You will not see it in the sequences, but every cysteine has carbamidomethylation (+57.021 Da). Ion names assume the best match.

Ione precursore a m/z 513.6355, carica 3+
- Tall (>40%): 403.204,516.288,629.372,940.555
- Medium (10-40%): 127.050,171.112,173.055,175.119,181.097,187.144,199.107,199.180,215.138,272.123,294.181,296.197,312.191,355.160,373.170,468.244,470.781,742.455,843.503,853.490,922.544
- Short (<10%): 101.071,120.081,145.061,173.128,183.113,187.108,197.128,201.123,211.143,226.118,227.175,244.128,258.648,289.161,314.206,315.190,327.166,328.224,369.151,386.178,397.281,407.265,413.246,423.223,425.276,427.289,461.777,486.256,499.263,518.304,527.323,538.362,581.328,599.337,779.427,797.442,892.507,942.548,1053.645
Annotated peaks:
mz,ion
175.119,y1
289.161,y2
403.204,y3
516.288,y4
258.648,y4(2+)
629.372,y5
315.190,y5(2+)
742.455,y6
843.503,y7
940.555,y8
470.781,y8(2+)
1053.645,y9
527.323,y9(2+)
173.055,b2
272.123,b3
373.170,b4
486.256,b5
599.337,b6
797.442,b8
386.178,y3-NH3
499.263,y4-NH3
413.246,y7-H2O(2+)
922.544,y8-H2O
461.777,y8-H2O(2+)
355.160,b4-H2O
468.244,b5-H2O
581.328,b6-H2O
779.427,b8-H2O
892.507,b9-H2O
145.061,a2
244.128,a3
171.112,internal PT-CO
173.128,internal VT-CO
181.097,internal PT-H2O
183.113,internal VT-H2O
187.144,internal TI-CO
197.128,internal TI-H2O
199.107,internal PT
199.180,internal IL-CO
201.123,internal VT
211.143,internal LP
215.138,internal TI
227.175,internal IL
294.181,internal LPT-H2O
296.197,internal VTI-H2O
312.191,internal LPT
314.206,internal VTI
328.224,internal TIL
425.276,internal TILP
427.289,internal VTIL
538.362,internal PTLII
Proposed peptide: GDVTILPTLIINNR [confident, 99%]
PTMs: none; Elemental formula: C68H119N19O21; Monoisotopic mass: 1537.8828 Da; Error: +1.2 ppm; Share of listed intensity explained: 91%

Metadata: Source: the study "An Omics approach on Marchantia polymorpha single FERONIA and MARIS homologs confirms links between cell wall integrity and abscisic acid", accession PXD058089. Source organism: Marchantia polymorpha. Sample details: run type: fraction series; material: thallus with rhizoids; pooled conditions: Tak-1, Tak-2, Mpfer-1, Mpmri-1; extract: strong cation exchange fractionation; fraction: SCX fraction 7. Cleavage enzyme: trypsin. Peptides were fragmented with HCD and the spectra were recorded on Q Exactive Plus.